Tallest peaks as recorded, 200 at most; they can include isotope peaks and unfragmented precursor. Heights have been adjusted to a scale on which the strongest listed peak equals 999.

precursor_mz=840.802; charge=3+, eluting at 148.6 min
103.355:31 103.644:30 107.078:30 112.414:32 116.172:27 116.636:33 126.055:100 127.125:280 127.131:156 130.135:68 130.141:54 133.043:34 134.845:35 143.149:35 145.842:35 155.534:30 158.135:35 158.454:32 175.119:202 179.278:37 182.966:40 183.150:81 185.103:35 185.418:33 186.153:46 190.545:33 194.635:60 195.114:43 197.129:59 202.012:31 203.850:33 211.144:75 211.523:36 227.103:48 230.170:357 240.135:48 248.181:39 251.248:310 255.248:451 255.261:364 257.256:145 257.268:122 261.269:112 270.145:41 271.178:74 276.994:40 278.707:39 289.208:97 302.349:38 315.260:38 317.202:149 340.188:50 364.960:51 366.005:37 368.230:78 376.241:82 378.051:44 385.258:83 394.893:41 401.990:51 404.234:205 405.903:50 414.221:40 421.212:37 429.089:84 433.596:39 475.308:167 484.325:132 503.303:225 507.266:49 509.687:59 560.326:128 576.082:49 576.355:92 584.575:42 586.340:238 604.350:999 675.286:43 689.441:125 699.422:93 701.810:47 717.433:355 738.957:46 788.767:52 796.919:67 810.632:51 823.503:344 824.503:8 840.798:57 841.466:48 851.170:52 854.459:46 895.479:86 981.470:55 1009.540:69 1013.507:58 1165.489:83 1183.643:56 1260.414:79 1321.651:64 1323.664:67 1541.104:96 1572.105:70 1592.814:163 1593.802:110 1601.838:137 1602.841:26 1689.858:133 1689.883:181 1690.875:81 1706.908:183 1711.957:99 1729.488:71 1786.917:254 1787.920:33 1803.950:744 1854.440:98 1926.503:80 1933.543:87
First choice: (+229.16)-SSVTIPPPEC(+57.02)MLRPLEVPLR
Confidence in the match: secure
Mods: a TMT 6/10/11-plex tag on the N-terminus and carbamidomethylation on C10
Theoretical neutral mass: 2519.3807 Da
Intensity explained: 52%
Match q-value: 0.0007
Protein match: Alanine--glyoxylate aminotransferase (A0A3Q2FHK7)
Location: 40-59
Observed mass: 2519.384 Da
Specificity: one end was not made by the enzyme
Residues whose order the peaks leave open: P7-R13, P14-E16, P18-L19
Fragment ions: 127.125 is reporter, 127.131 is reporter, 130.135 is reporter, 130.141 is reporter, 133.043 is imm C(cam), 175.119 is y1, 183.150 is int(IP-CO), 195.114 is int(PP), 197.129 is int(VP), 211.144 is int(IP), 227.103 is int(PE), 230.170 is whole tag, 271.178 is y2-NH3, 289.208 is a1, 317.202 is b1, 340.188 is int(PLE), 368.230 is y3-NH3, 376.241 is a2, 385.258 is y3, 404.234 is b2, 475.308 is a3, 484.325 is y4, 503.303 is b3, 576.355 is a4, 586.340 is b4-H2O, 604.350 is b4, 689.441 is a5, 699.422 is b5-H2O, 717.433 is b5, 796.919 is y13-NH3^2, 823.503 is y7, 824.503 is y7 isotope, 840.798 is prec^3, 1009.540 is y17^2, 1689.883 is y14-NH3, 1690.875 is y14-NH3 isotope, 1706.908 is y14, 1803.950 is y15

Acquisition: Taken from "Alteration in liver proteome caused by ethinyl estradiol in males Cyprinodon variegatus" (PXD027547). Species: Cyprinodon variegatus. Recorded for this sample: run type: fraction series; material: liver; sex: male; TMT mix: 5 ethinyl estradiol 100 ng/L pools and 5 solvent control (DMSO) pools; time: 7 days exposure. Proteins were proteolysed with trypsin. Instrument | LTQ Orbitrap Elite.